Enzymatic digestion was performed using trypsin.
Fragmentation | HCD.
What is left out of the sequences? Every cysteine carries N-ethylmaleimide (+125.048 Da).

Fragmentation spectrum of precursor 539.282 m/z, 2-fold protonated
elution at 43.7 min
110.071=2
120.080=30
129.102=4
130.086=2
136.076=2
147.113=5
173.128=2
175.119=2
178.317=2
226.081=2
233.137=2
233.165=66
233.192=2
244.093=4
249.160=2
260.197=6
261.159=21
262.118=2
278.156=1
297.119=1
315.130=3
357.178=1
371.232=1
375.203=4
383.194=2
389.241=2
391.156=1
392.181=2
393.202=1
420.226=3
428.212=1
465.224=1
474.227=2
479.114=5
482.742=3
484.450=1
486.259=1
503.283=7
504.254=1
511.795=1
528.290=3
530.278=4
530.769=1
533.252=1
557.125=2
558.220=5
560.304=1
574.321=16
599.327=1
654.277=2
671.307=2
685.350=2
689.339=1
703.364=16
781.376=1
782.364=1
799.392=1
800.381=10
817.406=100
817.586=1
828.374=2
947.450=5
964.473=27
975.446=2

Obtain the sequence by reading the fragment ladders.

The 2+ precursor ion, m/z 539.282, has neutral mass 1076.549 Da.

y ions, from the C-terminus, starting at water plus a proton (19.018):
y1 147.113: +128.095 = K
y2 260.197: +113.084 = L/I
y3 389.241: +129.044 = E
y4 503.283: +114.042 = N
y5 574.321: +71.038 = A
y6 703.364: +129.043 = E
y7 817.406: +114.042 = N
y8 964.473: +147.067 = F
The last y ion falls 113.08 short of MH+, which corresponds to L/I

Here is the b series, read from the N-terminus and starting from a proton (1.007):
b2 261.159: +260.152 = possibly F + L/I
b3 375.203: +114.044 = N

Match: LFNEANELK, calculated mass 1076.550 Da. Caveat: nothing in these steps tells L from I.

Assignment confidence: 99%
Assigned peaks:
immonium F 120.080
y1-H2O+ 129.102
y1-NH3+ 130.086
y1+ 147.113
internal NE-H2O 226.081
a2+ 233.165
internal NE 244.093
y2+ 260.197
b2+ 261.159
internal FN 262.118
internal NEA-H2O 297.119
internal NEA 315.130
internal NEL 357.178
y3-H2O+ 371.232
b3+ 375.203
y3+ 389.241
internal ANEL 428.212
y8-NH3++ 474.227
y8++ 482.742
y4-NH3+ 486.259
y4+ 503.283
p-H2O++ 530.278
p-NH3++ 530.769
y5+ 574.321
y6-H2O+ 685.350
y6+ 703.364
y7-H2O+ 799.392
y7-NH3+ 800.381
y7+ 817.406
y8-NH3+ 947.450
y8+ 964.473